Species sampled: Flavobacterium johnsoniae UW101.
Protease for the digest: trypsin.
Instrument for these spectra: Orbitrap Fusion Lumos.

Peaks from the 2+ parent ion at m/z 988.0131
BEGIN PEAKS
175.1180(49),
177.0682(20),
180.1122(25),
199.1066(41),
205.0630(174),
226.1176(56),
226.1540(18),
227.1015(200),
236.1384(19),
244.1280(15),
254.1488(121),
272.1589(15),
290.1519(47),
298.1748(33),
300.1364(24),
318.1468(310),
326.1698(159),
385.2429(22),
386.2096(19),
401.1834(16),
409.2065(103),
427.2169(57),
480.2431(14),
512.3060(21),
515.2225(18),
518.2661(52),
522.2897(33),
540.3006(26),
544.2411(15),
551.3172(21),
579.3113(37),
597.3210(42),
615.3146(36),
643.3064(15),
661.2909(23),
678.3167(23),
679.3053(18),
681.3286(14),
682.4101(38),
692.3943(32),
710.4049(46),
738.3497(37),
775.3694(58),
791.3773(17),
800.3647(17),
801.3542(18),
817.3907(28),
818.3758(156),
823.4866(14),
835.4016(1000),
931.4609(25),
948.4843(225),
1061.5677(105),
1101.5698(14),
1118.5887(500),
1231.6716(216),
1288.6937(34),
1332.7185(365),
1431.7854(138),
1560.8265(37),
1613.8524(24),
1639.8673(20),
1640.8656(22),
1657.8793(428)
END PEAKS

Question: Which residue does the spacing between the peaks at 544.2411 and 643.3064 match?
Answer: Observed difference: 99.0653. Matching residue: valine (V). Residue mass: 99.0684.

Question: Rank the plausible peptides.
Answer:
1. M(ox)GLPEVTLGLIPGYGGTQR 99%

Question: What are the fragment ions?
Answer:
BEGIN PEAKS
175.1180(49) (y1),
177.0682(20) (a2),
180.1122(25) (unknown),
199.1066(41) (internal PE-CO),
205.0630(174) (b2),
226.1176(56) (unknown),
226.1540(18) (unknown),
227.1015(200) (internal PE),
236.1384(19) (unknown),
244.1280(15) (unknown),
254.1488(121) (b3-CH4SO),
272.1589(15) (internal TLG),
290.1519(47) (a3),
298.1748(33) (unknown),
300.1364(24) (b3-H2O),
318.1468(310) (b3),
326.1698(159) (internal PEV),
385.2429(22) (internal TLGL),
386.2096(19) (y3-H2O),
401.1834(16) (unknown),
409.2065(103) (unknown),
427.2169(57) (internal PEVT),
480.2431(14) (b5-CH4SO),
512.3060(21) (unknown),
515.2225(18) (unknown),
518.2661(52) (y5),
522.2897(33) (unknown),
540.3006(26) (internal PEVTL),
544.2411(15) (b5),
551.3172(21) (unknown),
579.3113(37) (b6-CH4SO),
597.3210(42) (internal PEVTLG),
615.3146(36) (a6),
643.3064(15) (b6),
661.2909(23) (unknown),
678.3167(23) (unknown),
679.3053(18) (unknown),
681.3286(14) (y6),
682.4101(38) (unknown),
692.3943(32) (unknown),
710.4049(46) (unknown),
738.3497(37) (y7),
775.3694(58) (unknown),
791.3773(17) (unknown),
800.3647(17) (unknown),
801.3542(18) (unknown),
817.3907(28) (y8-H2O),
818.3758(156) (y8-NH3),
823.4866(14) (unknown),
835.4016(1000) (y8),
931.4609(25) (y9-NH3),
948.4843(225) (y9),
1061.5677(105) (y10),
1101.5698(14) (y11-NH3),
1118.5887(500) (y11),
1231.6716(216) (y12),
1288.6937(34) (unknown),
1332.7185(365) (y13),
1431.7854(138) (y14),
1560.8265(37) (y15),
1613.8524(24) (unknown),
1639.8673(20) (y16-H2O),
1640.8656(22) (y16-NH3),
1657.8793(428) (y16)
END PEAKS

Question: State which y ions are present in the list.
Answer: y1, y5, y6, y7, y8, y9, y10, y11, y12, y13, y14, y15 and y16.